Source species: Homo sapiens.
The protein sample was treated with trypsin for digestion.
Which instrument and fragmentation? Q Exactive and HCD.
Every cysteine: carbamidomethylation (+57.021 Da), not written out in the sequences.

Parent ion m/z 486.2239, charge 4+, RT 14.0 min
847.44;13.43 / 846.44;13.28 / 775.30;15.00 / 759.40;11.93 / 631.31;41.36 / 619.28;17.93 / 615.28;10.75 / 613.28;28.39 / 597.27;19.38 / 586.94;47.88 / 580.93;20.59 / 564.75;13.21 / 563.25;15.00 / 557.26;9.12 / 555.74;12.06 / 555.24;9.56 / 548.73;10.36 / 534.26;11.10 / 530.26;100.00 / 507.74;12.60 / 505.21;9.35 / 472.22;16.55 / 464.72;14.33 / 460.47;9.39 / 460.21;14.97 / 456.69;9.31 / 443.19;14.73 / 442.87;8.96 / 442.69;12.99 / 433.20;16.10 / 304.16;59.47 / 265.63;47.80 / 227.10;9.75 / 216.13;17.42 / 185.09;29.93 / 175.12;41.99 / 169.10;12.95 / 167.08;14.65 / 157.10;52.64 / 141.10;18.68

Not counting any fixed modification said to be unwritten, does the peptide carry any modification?
Nope.

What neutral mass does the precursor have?
The expression (m/z − 1.00728) × 4 evaluates to 1940.866 Da.

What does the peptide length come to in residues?
Peptide length = 16 residues.

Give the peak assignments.
175.12  y1
304.16  y2
433.20  y3
530.26  y4
265.63  y4^2
631.31  y5
759.40  y6
846.44  y7
185.09  b2
548.73  b9^2
167.08  b2-18
157.10  a2
141.10  PA-28 internal
169.10  PA internal
216.13  SK internal
227.10  PE internal
847.44  y7 isotope

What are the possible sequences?
SPAECREEHSKTPEER
Assignment confidence: 99%

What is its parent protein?
182 kDa tankyrase-1-binding protein (TNKS1BP1, Q9C0C2), residues 228 to 243.

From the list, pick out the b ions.
b2 and b9.

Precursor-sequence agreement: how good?
theoretical_mz=486.2234; error=+0.9 ppm.